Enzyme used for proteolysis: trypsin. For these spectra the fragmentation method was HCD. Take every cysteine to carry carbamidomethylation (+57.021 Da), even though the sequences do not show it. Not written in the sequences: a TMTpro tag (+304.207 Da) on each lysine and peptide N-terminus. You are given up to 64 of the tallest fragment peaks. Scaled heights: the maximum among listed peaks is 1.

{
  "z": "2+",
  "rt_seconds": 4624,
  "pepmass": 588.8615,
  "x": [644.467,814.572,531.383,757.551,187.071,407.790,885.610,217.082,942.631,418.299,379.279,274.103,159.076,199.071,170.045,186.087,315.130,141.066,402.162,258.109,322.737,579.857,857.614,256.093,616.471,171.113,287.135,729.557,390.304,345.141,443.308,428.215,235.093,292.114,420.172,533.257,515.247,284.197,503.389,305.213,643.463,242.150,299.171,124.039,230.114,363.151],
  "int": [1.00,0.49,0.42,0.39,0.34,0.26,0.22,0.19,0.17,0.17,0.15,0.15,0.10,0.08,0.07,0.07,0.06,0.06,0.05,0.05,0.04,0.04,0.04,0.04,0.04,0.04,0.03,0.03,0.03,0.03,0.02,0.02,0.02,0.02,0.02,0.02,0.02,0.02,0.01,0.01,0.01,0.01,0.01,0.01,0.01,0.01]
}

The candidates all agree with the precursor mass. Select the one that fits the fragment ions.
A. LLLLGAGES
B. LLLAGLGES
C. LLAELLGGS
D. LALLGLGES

A, i.e. LLLLGAGES. Totals of matched b and y ions: 12 for A, 8 for B, 2 for C and 5 for D.

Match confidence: 95%
Other contenders: ILLLGAGES, 5%
Matched peaks (first sequence): {"y2": 235.093, "y3": 292.114, "y4": 363.151, "y5": 420.172, "y6": 533.257, "b1": 418.299, "b2": 531.383, "b3": 644.467, "b4": 757.551, "b5": 814.572, "b6": 885.610, "b7": 942.631, "y2-18": 217.082, "y3-18": 274.103, "y4-18": 345.141, "y5-18": 402.162, "y6-18": 515.247, "a1": 390.304, "a2": 503.389, "a3": 616.471, "a4": 729.557, "a6": 857.614, "precursor-18^2": 579.857, "internal GE-28": 159.076, "internal LG": 171.113, "internal GAG": 186.087, "internal GE": 187.071, "internal LGA": 242.150, "internal AGE": 258.109, "internal LLG": 284.197, "internal LGAG": 299.171, "internal GAGE": 315.130, "whole tag": 305.213}